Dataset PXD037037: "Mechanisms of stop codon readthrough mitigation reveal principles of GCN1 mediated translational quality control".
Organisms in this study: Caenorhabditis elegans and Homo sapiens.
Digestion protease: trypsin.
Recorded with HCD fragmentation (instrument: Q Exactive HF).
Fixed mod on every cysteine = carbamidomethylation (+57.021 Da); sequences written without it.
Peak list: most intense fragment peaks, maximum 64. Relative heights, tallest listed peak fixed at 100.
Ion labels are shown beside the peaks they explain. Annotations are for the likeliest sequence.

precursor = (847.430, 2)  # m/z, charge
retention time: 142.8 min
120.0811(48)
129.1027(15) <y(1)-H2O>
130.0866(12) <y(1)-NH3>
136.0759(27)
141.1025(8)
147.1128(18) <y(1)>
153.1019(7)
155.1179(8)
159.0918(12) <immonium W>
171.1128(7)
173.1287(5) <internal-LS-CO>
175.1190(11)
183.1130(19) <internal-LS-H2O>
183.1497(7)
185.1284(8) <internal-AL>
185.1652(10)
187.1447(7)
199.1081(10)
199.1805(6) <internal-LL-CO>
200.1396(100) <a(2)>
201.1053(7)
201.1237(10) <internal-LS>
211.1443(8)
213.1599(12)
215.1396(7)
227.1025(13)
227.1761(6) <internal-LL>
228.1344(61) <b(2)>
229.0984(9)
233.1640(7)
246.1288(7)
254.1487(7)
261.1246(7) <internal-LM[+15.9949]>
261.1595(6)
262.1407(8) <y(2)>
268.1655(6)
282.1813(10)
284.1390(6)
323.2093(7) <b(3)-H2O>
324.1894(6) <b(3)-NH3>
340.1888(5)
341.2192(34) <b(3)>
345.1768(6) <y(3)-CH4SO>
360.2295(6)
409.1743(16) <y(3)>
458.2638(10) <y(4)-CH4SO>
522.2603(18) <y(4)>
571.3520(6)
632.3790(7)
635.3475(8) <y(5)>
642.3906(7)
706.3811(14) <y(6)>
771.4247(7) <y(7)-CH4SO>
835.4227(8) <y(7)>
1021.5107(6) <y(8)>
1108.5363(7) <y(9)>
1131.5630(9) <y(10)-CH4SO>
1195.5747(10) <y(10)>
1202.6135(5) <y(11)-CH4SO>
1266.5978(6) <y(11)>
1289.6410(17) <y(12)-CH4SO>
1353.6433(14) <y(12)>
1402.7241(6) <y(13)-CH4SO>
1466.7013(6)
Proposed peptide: NLLSASSWEALLM[+15.9949]DK
Estimated confidence: 99%
Modified residues: oxidation on M13
Theoretical neutral mass: 1692.8393 Da
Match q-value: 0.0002
Organism: Caenorhabditis elegans